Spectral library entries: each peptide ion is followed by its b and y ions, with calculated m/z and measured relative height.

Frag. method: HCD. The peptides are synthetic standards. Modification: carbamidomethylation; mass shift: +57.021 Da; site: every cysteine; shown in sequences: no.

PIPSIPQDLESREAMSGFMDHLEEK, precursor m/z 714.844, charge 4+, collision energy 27
x:147.113 rel_int:7 ann:y(1)
x:211.144 rel_int:73 ann:b(2)
x:276.155 rel_int:13 ann:y(2)
x:328.174 rel_int:6 ann:y(5)++
x:518.282 rel_int:5 ann:y(4)
x:589.599 rel_int:5 ann:y(15)+++
x:655.341 rel_int:14 ann:y(5)
x:770.368 rel_int:7 ann:y(6)
x:783.688 rel_int:81 ann:y(20)+++
x:821.382 rel_int:12 ann:y(21)+++
x:850.393 rel_int:5 ann:y(22)+++
x:882.744 rel_int:79 ann:y(23)+++
x:1004.959 rel_int:7 ann:y(17)++
x:1062.472 rel_int:11 ann:y(18)++
x:1175.028 rel_int:100 ann:y(20)++
x:1192.530 rel_int:6 ann:y(10)
x:1231.570 rel_int:5 ann:y(21)++
x:1275.086 rel_int:8 ann:y(22)++

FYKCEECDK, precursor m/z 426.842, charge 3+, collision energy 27
x:147.113 rel_int:8 ann:y(1)
x:211.589 rel_int:1 ann:y(3)++
x:220.121 rel_int:1 ann:b(3)++
x:262.140 rel_int:6 ann:y(2)
x:300.136 rel_int:1 ann:b(4)++
x:311.139 rel_int:3 ann:b(2)
x:364.657 rel_int:1 ann:b(5)++
x:420.647 rel_int:2 ann:y(6)++
x:422.170 rel_int:16 ann:y(3)
x:429.179 rel_int:1 ann:b(6)++
x:484.694 rel_int:74 ann:y(7)++
x:509.194 rel_int:1 ann:b(7)++
x:551.213 rel_int:10 ann:y(4)
x:566.226 rel_int:100 ann:y(8)++
x:599.265 rel_int:1 ann:b(4)
x:680.256 rel_int:8 ann:y(5)
x:728.307 rel_int:1 ann:b(5)
x:840.286 rel_int:41 ann:y(6)
x:857.350 rel_int:1 ann:b(6)
x:968.381 rel_int:2 ann:y(7)

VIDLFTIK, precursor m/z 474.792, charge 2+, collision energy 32
x:147.113 rel_int:9 ann:y(1)
x:213.160 rel_int:17 ann:b(2)
x:260.197 rel_int:14 ann:y(2)
x:328.187 rel_int:6 ann:b(3)
x:361.245 rel_int:17 ann:y(3)
x:508.313 rel_int:12 ann:y(4)
x:621.397 rel_int:16 ann:y(5)
x:736.424 rel_int:100 ann:y(6)
x:849.508 rel_int:30 ann:y(7)

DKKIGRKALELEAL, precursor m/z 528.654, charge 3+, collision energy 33
x:132.102 rel_int:100 ann:y(1)
x:203.139 rel_int:61 ann:y(2)
x:243.158 rel_int:1 ann:b(4)++
x:244.129 rel_int:13 ann:b(2)
x:332.182 rel_int:1 ann:y(3)
x:372.224 rel_int:7 ann:b(3)
x:449.285 rel_int:4 ann:b(8)++
x:485.308 rel_int:16 ann:b(4)
x:505.827 rel_int:9 ann:b(9)++
x:570.348 rel_int:29 ann:b(10)++
x:606.869 rel_int:4 ann:y(11)++
x:626.890 rel_int:31 ann:b(11)++
x:691.412 rel_int:68 ann:b(12)++
x:698.431 rel_int:1 ann:b(6)
x:726.930 rel_int:55 ann:b(13)++
x:1139.690 rel_int:4 ann:b(10)

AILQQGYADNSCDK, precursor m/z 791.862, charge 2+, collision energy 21
x:147.113 rel_int:3 ann:y(1)
x:185.128 rel_int:19 ann:b(2)
x:262.140 rel_int:5 ann:y(2)
x:298.213 rel_int:19 ann:b(3)
x:422.170 rel_int:6 ann:y(3)
x:426.271 rel_int:20 ann:b(4)
x:509.202 rel_int:9 ann:y(4)
x:554.330 rel_int:33 ann:b(5)
x:579.230 rel_int:4 ann:y(10)++
x:611.351 rel_int:9 ann:b(6)
x:623.245 rel_int:13 ann:y(5)
x:643.259 rel_int:43 ann:y(11)++
x:699.801 rel_int:100 ann:y(12)++
x:738.272 rel_int:23 ann:y(6)
x:756.343 rel_int:3 ann:y(13)++
x:774.414 rel_int:15 ann:b(7)
x:809.309 rel_int:39 ann:y(7)
x:845.452 rel_int:9 ann:b(8)
x:960.479 rel_int:5 ann:b(9)
x:972.373 rel_int:19 ann:y(8)
x:1029.394 rel_int:76 ann:y(9)
x:1074.521 rel_int:4 ann:b(10)
x:1157.453 rel_int:43 ann:y(10)
x:1161.553 rel_int:2 ann:b(11)
x:1285.511 rel_int:15 ann:y(11)
x:1321.584 rel_int:1 ann:b(12)
x:1398.595 rel_int:8 ann:y(12)
x:1436.611 rel_int:2 ann:b(13)

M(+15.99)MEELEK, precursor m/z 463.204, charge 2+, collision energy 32
x:147.113 rel_int:100 ann:y(1)
x:276.155 rel_int:37 ann:y(2)
x:279.083 rel_int:11 ann:b(2)
x:389.239 rel_int:36 ann:y(3)
x:408.126 rel_int:17 ann:b(3)
x:518.282 rel_int:43 ann:y(4)
x:537.168 rel_int:9 ann:b(4)
x:647.325 rel_int:77 ann:y(5)
x:778.365 rel_int:40 ann:y(6)

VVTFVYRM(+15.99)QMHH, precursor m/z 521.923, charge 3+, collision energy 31
x:156.077 rel_int:54 ann:y(1)
x:199.144 rel_int:27 ann:b(2)
x:293.136 rel_int:5 ann:y(2)
x:300.192 rel_int:3 ann:b(3)
x:424.176 rel_int:1 ann:y(3)
x:447.260 rel_int:1 ann:b(4)
x:509.721 rel_int:6 ann:y(7)++
x:559.255 rel_int:15 ann:y(8)++
x:632.789 rel_int:18 ann:y(9)++
x:683.313 rel_int:100 ann:y(10)++
x:699.270 rel_int:1 ann:y(5)
x:704.847 rel_int:1 ann:b(11)++
x:732.847 rel_int:18 ann:y(11)++
x:1018.435 rel_int:1 ann:y(7)
x:1117.503 rel_int:1 ann:y(8)

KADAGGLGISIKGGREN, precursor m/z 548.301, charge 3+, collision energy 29
x:133.061 rel_int:11 ann:y(1)
x:200.139 rel_int:10 ann:b(2)
x:315.166 rel_int:11 ann:b(3)
x:330.675 rel_int:20 ann:y(6)++
x:335.680 rel_int:2 ann:b(8)++
x:386.203 rel_int:5 ann:b(4)
x:387.217 rel_int:7 ann:y(7)++
x:392.222 rel_int:2 ann:b(9)++
x:430.733 rel_int:19 ann:y(8)++
x:435.738 rel_int:9 ann:b(10)++
x:475.226 rel_int:5 ann:y(4)
x:487.275 rel_int:4 ann:y(9)++
x:500.246 rel_int:4 ann:b(6)
x:515.786 rel_int:12 ann:y(10)++
x:532.247 rel_int:77 ann:y(5)
x:572.328 rel_int:6 ann:y(11)++
x:600.838 rel_int:6 ann:y(12)++
x:613.330 rel_int:6 ann:b(7)
x:629.349 rel_int:30 ann:y(13)++
x:660.342 rel_int:47 ann:y(6)
x:664.868 rel_int:36 ann:y(14)++
x:670.352 rel_int:24 ann:b(8)
x:722.381 rel_int:75 ann:y(15)++
x:757.900 rel_int:100 ann:y(16)++
x:773.426 rel_int:11 ann:y(7)
x:783.436 rel_int:14 ann:b(9)
x:860.458 rel_int:30 ann:y(8)
x:870.468 rel_int:15 ann:b(10)
x:973.543 rel_int:2 ann:y(9)
x:983.552 rel_int:11 ann:b(11)
x:1030.564 rel_int:6 ann:y(10)

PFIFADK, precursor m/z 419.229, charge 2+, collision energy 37
x:147.113 rel_int:58 ann:y(1)
x:245.128 rel_int:78 ann:b(2)
x:262.140 rel_int:100 ann:y(2)
x:333.177 rel_int:85 ann:y(3)
x:358.213 rel_int:14 ann:b(3)
x:480.245 rel_int:79 ann:y(4)
x:505.281 rel_int:2 ann:b(4)
x:576.318 rel_int:1 ann:b(5)
x:593.329 rel_int:22 ann:y(5)
x:740.398 rel_int:14 ann:y(6)